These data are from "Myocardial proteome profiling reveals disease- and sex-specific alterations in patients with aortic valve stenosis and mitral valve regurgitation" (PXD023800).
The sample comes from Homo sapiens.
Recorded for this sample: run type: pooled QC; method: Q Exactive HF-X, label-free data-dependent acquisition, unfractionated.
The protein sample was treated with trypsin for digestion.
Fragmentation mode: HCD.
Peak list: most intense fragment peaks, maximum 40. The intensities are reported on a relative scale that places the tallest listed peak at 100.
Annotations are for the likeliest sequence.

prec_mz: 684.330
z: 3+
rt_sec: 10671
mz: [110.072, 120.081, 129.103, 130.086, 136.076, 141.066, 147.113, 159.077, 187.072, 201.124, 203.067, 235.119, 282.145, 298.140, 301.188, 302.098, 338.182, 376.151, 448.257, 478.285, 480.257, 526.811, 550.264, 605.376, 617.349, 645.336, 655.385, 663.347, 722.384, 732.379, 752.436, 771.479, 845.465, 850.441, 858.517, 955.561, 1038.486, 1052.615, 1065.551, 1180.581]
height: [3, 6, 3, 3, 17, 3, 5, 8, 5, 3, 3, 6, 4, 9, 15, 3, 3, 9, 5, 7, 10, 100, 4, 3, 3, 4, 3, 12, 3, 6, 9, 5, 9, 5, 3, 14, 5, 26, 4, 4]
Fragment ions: 480.257 = y4, 722.384 = y6, 850.441 = y8, 338.182 = b3, 550.264 = b5, 663.347 = b6, 1038.486 = b9, 645.336 = b6-H2O, 110.072 = imm. H, 136.076 = imm. Y
Proposed peptides:
1. HSLPDLPYDYGALEPHIN - 90%
Elemental formula: C94H135N23O29; Calculated mass: 2049.9796 Da; Share of listed intensity explained: 18%; Protein match: Superoxide dismutase [Mn], mitochondrial (SOD2, P04179); Location: 26-43; Species: Homo sapiens; Neutral mass: 2049.968 Da; Order not shown by the fragments: H1-L3, P4-D5, P7-D9, G11-A12, L13-E14, P15-N18